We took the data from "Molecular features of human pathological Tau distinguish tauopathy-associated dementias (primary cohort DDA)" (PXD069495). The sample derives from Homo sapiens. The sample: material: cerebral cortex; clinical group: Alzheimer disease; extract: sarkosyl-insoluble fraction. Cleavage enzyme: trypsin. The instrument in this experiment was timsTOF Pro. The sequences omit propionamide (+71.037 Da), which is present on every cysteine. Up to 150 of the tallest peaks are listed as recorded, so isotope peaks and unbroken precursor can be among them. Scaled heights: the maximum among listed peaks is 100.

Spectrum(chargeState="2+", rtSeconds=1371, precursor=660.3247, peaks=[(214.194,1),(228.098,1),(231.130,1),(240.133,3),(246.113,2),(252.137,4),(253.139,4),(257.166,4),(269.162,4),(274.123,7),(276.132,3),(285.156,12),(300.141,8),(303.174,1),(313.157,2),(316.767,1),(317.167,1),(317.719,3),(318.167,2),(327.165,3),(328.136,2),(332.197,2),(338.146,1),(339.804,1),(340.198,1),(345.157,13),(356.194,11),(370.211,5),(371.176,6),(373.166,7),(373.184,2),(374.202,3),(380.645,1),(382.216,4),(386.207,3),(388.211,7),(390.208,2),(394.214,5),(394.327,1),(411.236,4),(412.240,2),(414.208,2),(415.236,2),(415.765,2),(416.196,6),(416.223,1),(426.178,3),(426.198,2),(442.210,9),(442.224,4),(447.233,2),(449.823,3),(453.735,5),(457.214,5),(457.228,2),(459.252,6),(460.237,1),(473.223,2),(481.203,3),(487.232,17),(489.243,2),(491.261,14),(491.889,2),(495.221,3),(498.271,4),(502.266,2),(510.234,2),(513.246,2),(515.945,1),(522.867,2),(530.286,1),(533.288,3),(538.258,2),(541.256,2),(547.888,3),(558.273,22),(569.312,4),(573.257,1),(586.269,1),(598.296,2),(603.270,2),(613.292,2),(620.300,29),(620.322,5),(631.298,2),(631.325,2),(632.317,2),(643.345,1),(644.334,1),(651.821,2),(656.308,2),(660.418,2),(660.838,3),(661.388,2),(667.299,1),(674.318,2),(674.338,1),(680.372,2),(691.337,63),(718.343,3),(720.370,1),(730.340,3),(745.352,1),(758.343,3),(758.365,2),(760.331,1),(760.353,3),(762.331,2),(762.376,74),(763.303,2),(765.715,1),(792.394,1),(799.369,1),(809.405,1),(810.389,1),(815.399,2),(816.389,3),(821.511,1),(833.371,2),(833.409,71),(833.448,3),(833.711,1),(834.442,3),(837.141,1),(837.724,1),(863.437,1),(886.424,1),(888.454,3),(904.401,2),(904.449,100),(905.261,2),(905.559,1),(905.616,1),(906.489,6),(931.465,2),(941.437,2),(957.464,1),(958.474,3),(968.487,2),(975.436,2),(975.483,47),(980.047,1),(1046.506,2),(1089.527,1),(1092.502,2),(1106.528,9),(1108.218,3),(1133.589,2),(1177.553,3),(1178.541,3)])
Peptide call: AAAMAAAAAETSQR - high, 99%
PTMs: none
Elemental formula: C52H90N18O20S
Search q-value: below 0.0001
Source protein: NEDD4 family-interacting protein 2 (NDFIP2, Q9NV92)
Protein positions: 194-207
Organism: Homo sapiens
Precursor neutral mass: 1318.635 Da
What each peak is:
int AAM 274.123
int AAAA 285.156
y2 303.174
a4 317.167
b4 345.157
y3-NH3 373.184
y3 390.208
b5 416.196
b6 487.232
y4 491.261
b7 558.273
y5-NH3 603.270
y5 620.300
y6-NH3 674.318
y6 691.337
y7-NH3 745.352
y7 762.376
y8-H2O 815.399
y8-NH3 816.389
y8 833.409
y9-H2O 886.424
y9 904.449
y10-H2O 957.464
y10-NH3 958.474
y10 975.483
y11 1106.528
y12 1177.553